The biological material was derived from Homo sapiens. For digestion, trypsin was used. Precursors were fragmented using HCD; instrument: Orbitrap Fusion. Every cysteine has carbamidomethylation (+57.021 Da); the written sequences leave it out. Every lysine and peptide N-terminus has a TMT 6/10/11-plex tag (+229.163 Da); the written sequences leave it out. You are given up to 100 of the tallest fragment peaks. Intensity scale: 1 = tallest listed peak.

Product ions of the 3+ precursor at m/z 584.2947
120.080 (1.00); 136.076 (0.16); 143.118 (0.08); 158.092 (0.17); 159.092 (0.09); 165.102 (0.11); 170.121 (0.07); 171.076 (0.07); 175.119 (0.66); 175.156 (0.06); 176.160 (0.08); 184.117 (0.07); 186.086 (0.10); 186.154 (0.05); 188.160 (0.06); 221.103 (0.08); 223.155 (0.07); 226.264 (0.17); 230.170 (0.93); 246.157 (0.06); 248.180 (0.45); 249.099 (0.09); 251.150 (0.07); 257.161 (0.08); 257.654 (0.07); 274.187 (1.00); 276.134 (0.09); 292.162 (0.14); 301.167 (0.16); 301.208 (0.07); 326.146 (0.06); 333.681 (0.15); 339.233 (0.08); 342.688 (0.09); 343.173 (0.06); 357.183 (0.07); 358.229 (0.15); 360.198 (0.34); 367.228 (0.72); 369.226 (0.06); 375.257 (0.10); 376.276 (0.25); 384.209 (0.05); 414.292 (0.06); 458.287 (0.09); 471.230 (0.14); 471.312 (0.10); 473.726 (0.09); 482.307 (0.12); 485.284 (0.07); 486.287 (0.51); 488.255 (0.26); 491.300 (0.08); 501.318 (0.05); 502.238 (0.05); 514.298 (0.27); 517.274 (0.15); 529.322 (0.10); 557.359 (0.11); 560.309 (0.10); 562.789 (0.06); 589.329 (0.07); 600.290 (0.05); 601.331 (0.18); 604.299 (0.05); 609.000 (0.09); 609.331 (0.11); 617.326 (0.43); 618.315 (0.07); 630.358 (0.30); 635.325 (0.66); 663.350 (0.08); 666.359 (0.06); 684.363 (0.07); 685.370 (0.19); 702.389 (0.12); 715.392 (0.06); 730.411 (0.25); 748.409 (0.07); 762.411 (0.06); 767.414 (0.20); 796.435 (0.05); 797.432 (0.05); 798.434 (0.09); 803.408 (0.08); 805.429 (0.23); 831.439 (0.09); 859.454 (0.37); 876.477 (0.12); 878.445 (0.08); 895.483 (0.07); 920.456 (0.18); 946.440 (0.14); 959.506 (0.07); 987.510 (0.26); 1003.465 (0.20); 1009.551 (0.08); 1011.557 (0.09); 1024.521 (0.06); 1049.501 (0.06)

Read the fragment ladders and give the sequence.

The precursor has m/z 584.2947 and charge 3+, which gives a neutral mass of 1749.862 Da.

y ladder, starting at 19.018 for water plus a proton, read from the C-terminus:
y1 175.119: +156.101 = R
y3 360.198: +185.079 = perhaps A + N, or G + Q (order unknown)
y4 488.255: +128.057 = Q
y5 635.325: +147.070 = F
y6 748.409: +113.084 = L/I
y7 805.429: +57.020 = G
y8 920.456: +115.027 = D
y9 1049.501: +129.045 = E
From the last y ion to the whole peptide (MH+): 701.37 = a gap (residues unknown)

Take a proton (1.007) as the start and read the b series from the N-terminus:
b1 367.228: +366.221 = H with the terminal +229.16
b2 514.298: +147.070 = F
b3 601.331: +87.033 = S
b 946.440: +345.109 = a gap (residues unknown)
b 1003.465: +57.025 = G

From b 601.331, y 1049.501 and the neutral mass: 101.04 = T

Combined: HFSTEDGLFQ[gap 185.079]R. These steps give only the mass of each gap. L = Leu or Ile.

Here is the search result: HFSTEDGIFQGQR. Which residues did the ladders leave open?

185.079: GQ, 185.080 by calculation
Calculated mass 1749.864 Da; observed 1749.862 Da.

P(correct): 0.99
Annotated peaks:
- 120.08: imm F
- 230.17: cleaved tag
- 367.23: b1
- 635.33: y5
- 175.12: y1
- 360.20: y3
- 514.30: b2
- 488.26: y4
- 805.43: y7
- 1003.47: b7
- 920.46: y8
- 601.33: b3
- 158.09: y1-17
- 301.17: b3^2+
- 946.44: b6
- 292.16: b3-18^2+
- 471.23: y4-17
- 342.69: b4-18^2+
- 473.73: b6^2+
- 339.23: a1
- 684.36: b4-18
- 257.65: b2^2+
- 184.12: b1^2+
- 748.41: y6
- 343.17: y3-17
- 1049.50: y9
- 502.24: b7^2+